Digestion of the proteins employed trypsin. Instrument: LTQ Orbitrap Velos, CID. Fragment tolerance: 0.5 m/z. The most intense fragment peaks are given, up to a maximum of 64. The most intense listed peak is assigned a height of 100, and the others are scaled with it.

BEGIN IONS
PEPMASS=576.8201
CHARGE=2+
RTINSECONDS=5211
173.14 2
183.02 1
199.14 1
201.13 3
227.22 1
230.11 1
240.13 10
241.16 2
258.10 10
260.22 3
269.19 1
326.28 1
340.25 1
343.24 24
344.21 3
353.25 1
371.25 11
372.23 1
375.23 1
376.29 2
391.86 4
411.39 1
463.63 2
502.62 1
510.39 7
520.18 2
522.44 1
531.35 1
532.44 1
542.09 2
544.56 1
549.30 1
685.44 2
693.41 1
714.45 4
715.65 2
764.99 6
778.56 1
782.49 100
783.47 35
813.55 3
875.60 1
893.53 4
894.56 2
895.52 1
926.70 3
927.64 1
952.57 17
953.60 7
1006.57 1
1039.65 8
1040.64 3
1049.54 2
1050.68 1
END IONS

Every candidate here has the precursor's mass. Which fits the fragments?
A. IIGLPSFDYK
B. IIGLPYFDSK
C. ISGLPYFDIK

ISGLPYFDIK, choice C.

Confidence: 0.99
Fragment assignments: 782.49 (y6), 783.47 (y6 M+1), 343.24 (a4 or y5++), 952.57 (y8), 371.25 (b4), 240.13 (b3-H2O), 258.10 (b3), 1039.65 (y9), 953.60 (y8 M+1), 391.86 (y6++), 893.53 (b8), 260.22 (y2), 1040.64 (y9 M+1), 201.13 (b2), 173.14 (a2), 894.56 (b8 M+1), 372.23 (b4 M+1)